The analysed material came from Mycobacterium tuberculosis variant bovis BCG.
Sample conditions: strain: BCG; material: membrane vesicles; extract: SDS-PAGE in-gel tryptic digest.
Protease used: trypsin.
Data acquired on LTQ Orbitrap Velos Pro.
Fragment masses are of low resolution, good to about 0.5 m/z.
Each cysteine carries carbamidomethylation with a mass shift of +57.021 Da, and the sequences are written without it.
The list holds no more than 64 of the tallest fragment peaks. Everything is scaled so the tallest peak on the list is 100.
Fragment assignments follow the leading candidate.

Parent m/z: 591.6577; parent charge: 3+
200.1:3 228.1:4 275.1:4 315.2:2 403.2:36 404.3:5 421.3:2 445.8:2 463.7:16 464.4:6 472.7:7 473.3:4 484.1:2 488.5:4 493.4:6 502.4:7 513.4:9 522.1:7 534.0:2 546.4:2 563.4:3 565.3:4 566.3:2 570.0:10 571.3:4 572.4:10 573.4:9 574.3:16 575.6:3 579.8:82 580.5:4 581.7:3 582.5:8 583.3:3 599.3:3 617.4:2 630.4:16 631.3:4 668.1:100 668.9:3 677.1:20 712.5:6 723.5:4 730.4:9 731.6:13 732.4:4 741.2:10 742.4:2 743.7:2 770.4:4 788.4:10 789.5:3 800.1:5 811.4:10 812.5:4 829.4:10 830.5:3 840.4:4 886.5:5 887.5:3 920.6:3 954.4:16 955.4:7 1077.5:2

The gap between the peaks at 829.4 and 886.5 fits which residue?
A gap of 57.1 fits glycine (G), residue mass 57.0.

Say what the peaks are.
502.4 is y4, 573.4 is y5, 630.4 is y6, 731.6 is y7, 788.4 is y8, 677.1 is y14++, 741.2 is y15++, 421.3 is b3, 617.4 is b5, 730.4 is b6, 829.4 is b7, 886.5 is b8, 493.4 is b9++, 572.4 is b11++, 800.1 is b16++, 770.4 is y8-H2O, 463.7 is y10-H2O++, 570.0 is y12-H2O++, 668.1 is y14-H2O++, 275.1 is b2-H2O, 403.2 is b3-H2O, 599.3 is b5-H2O, 712.5 is b6-H2O, 811.4 is b7-H2O, 631.3 is y6 iso1, 732.4 is y7 iso1, 789.5 is y8 iso1, 830.5 is b7 iso1

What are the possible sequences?
EYQPVLVGVGTGADVLR
Confidence: firm

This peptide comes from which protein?
SteA-like C-terminal domain-containing protein (CAB90_01892, A0A2I7W780), residues 204 to 220; number of other genes with the same peptide: 2.

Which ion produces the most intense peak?
The ion at m/z 668.1 is y14-H2O++, corresponding to the last 14 residues (PVLVGVGTGADVLR), charge 2+ after loss of water.

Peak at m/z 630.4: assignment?
At m/z 630.4: y6, corresponding to the last 6 residues (GADVLR), charge 1+.